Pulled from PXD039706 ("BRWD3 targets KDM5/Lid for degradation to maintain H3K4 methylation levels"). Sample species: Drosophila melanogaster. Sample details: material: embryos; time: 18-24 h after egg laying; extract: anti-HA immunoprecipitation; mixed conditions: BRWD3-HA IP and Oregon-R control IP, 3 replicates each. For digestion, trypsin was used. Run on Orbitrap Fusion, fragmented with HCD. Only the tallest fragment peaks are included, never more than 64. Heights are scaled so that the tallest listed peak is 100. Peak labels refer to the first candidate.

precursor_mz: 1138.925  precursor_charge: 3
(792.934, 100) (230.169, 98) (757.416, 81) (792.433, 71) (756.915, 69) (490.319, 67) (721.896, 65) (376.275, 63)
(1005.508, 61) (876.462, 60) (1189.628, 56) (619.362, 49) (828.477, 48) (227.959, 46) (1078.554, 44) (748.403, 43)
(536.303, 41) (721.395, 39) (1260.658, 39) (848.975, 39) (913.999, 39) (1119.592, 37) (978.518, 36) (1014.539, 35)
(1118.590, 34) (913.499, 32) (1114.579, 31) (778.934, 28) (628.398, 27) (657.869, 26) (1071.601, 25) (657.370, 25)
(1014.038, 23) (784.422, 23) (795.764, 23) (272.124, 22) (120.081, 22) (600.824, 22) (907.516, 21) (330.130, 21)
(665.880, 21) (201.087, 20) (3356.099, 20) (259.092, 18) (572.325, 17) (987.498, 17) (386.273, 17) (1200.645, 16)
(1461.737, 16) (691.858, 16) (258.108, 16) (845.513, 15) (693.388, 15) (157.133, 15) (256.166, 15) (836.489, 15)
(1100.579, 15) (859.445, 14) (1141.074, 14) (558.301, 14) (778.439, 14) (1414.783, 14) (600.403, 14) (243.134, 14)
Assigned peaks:
376.275,y(1)
490.319,y(2)
619.362,y(3)
748.403,y(4)
876.462,y(5)
1005.508,y(6)
1118.590,y(7)
1189.628,y(8)
1260.658,y(9)
987.498,y(16)++
1071.601,b(7)
536.303,b(7)++
1200.645,b(8)
600.824,b(8)++
657.370,b(9)++
721.395,b(10)++
756.915,b(11)++
792.433,b(12)++
848.975,b(13)++
913.499,b(14)++
1100.579,y(7)-H2O
201.087,internal EA
243.134,internal LE
256.166,internal AAL
258.108,internal EQ
259.092,internal EE
272.124,internal AEA
330.130,internal EAE
230.169,whole tag
657.869,b(9)++ isotope
721.896,b(10)++ isotope
757.416,b(11)++ isotope
792.934,b(12)++ isotope
913.999,b(14)++ isotope
1119.592,y(7) isotope
Likeliest peptide: RLEAEK(tmt)DELQAALEEAEAALEQEENK(tmt), secure, 99%
Modifications: a TMT 6/10/11-plex tag on K6 and a TMT 6/10/11-plex tag on K26
Molecular formula: C139[13C]8H242N36[15N]2O54
Calculated mass: 3413.7568 Da
Explained intensity: 69%
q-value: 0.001
Precursor neutral mass: 3413.753 Da